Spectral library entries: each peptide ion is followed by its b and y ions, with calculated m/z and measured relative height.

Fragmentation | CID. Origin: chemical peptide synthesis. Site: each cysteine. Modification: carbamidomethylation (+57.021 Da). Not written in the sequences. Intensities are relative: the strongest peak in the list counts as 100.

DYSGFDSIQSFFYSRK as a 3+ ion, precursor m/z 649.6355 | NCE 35
279.098	8	b2
366.130	3	b3
553.309	2	y4
570.219	1	b5
631.830	4	y10^2
689.344	12	y11^2
762.878	8	y12^2
791.388	26	y13^2
834.904	100	y14^2

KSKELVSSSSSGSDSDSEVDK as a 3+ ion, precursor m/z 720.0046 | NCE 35
262.140	10	y2
343.216	5	b6^2
344.229	2	b3
361.208	13	y3
386.732	2	b7^2
390.175	3	y7^2
430.248	5	b8^2
447.688	4	y8^2
473.272	10	b4
473.764	7	b9^2
490.251	11	y4
491.204	4	y9^2
517.280	13	b10^2
519.715	6	y10^2
560.796	30	b11^2
563.231	11	y11^2
577.283	37	y5
586.356	13	b5
589.307	29	b12^2
606.747	15	y12^2
632.823	31	b13^2
650.263	10	y13^2
685.424	51	b6
690.336	57	b14^2
692.310	36	y6
693.779	10	y14^2
733.852	7	b15^2
737.295	16	y15^2
772.456	21	b7
779.342	64	y7
786.829	3	y16^2
791.366	38	b16^2
834.882	7	b17^2
843.371	14	y17^2
859.488	19	b8
894.369	68	y8
899.403	34	b18^2
907.892	2	y18^2
946.520	18	b9
948.937	41	b19^2
971.940	5	y19^2
981.401	71	y9
1006.451	55	b20^2
1015.456	60	y20^2
1033.552	18	b10
1038.422	100	y10
1120.584	6	b11
1125.454	58	y11
1177.606	6	b12
1212.486	21	y12
1264.638	2	b13
1299.518	4	y13
1386.550	1	y14
1473.582	2	y15

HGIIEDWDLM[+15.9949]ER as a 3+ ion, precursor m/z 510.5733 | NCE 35
175.119	6	y1
211.132	6	b4^2
226.102	2	y3^2
275.653	4	b5^2
282.644	27	y4^2
304.162	29	y2
308.172	3	b3
333.166	4	b6^2
340.158	29	y5^2
421.256	35	b4
426.206	58	b7^2
433.197	37	y6^2
451.197	71	y3
483.719	38	b8^2
490.711	25	y7^2
540.261	20	b9^2
550.298	36	b5
555.232	2	y8^2
564.281	72	y4
613.779	45	b10^2
665.325	76	b6
678.300	14	b11^2
679.308	100	y5
696.827	3	y11^2
851.405	17	b7
865.387	6	y6
966.432	31	b8
980.414	4	y7
1079.516	3	b9

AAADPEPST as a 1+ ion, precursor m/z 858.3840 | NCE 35
304.150	28	y3
329.146	7	b4
426.198	4	b5
433.193	1	y4
530.246	73	y5
555.241	100	b6
645.273	27	y6
652.294	5	b7
716.310	14	y7
739.326	48	b8
787.347	4	y8

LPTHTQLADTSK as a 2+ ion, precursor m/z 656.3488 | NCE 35
211.144	2	b2
234.145	5	y2
312.192	3	b3
335.193	33	y3
431.743	2	b8^2
432.227	3	y8^2
449.251	7	b4
450.219	13	y4
500.757	44	y9^2
521.257	30	y5
550.298	7	b5
551.280	48	y10^2
599.807	100	y11^2
634.341	20	y6
678.357	7	b6
762.399	15	y7
791.441	8	b7
862.478	13	b8
863.447	56	y8
977.505	34	b9
1000.506	26	y9
1078.553	7	b10
1101.553	26	y10
1165.585	7	b11
1198.606	2	y11

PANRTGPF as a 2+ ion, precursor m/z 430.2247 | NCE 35
169.097	21	b2
263.139	41	y2
283.140	4	b3
299.159	7	b6^2
320.160	11	y3
347.685	22	b7^2
381.698	2	y7^2
421.208	34	y4
439.241	19	b4
540.289	14	b5
577.309	9	y5
597.310	38	b6
691.352	100	y6
762.389	57	y7

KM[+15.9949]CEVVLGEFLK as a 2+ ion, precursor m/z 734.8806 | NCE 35
407.265	23	y3
531.752	15	b9^2
536.308	15	y4
593.329	54	y5
597.315	8	y10^2
605.286	8	b10^2
661.828	15	b11^2
664.279	23	b5
670.833	100	y11^2
706.413	62	y6
763.348	15	b6
805.482	62	y7
876.432	23	b7
904.550	38	y8
1033.593	23	y9
1062.496	38	b9
1193.623	69	y10
1209.564	23	b10
1322.648	23	b11
1340.659	62	y11

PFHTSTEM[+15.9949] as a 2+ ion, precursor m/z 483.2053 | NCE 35
166.053	54	y1
295.096	19	y2
382.187	32	b3
396.144	22	y3
400.682	16	b7^2
434.679	3	y7^2
570.267	16	b5
584.223	27	y5
671.315	19	b6
721.282	5	y6
800.357	100	b7

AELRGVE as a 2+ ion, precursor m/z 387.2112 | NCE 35
148.060	37	y1
201.087	44	b2
247.129	1	y2
287.171	1	y5^2
304.150	9	y3
314.171	13	b3
351.693	3	y6^2
460.251	12	y4
470.272	8	b4
527.294	2	b5
573.336	100	y5
626.362	80	b6
702.378	3	y6

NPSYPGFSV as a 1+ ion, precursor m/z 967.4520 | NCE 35
462.198	2	b4
506.261	100	y5
669.324	18	y6
756.356	3	y7
763.341	12	b7
850.373	9	b8
853.409	11	y8

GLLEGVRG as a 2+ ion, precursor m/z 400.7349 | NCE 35
171.113	22	b2
232.140	13	y2
284.197	39	b3
315.682	100	y6^2
331.209	8	y3
363.219	36	b7^2
372.224	2	y7^2
388.230	72	y4
413.239	33	b4
470.261	5	b5
517.273	78	y5
569.329	11	b6
630.357	58	y6

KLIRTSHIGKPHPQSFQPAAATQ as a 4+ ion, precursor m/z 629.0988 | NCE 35
248.124	4	y2
319.161	2	y3
475.301	2	b8^2
531.983	4	b14^3
558.288	2	y6
567.859	11	b10^2
610.016	1	b16^3
616.385	2	b11^2
652.702	9	b17^3
684.915	12	b12^2
686.347	4	y7
699.451	1	b6
708.732	24	b19^3
732.411	34	b20^3
733.441	16	b13^2
756.090	76	b21^3
758.070	2	y21^3
789.773	100	b22^3
978.550	2	b17^2

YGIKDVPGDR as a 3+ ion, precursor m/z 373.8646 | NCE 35
175.119	3	y1
221.092	2	b2
222.614	100	y4^2
272.148	1	y5^2
289.153	2	b5^2
290.146	2	y2
338.687	18	b6^2
347.167	30	y3
387.213	7	b7^2
393.709	3	y7^2
444.220	58	y4
450.251	11	y8^2
478.762	19	y9^2
577.298	6	b5
658.315	1	y6
676.366	35	b6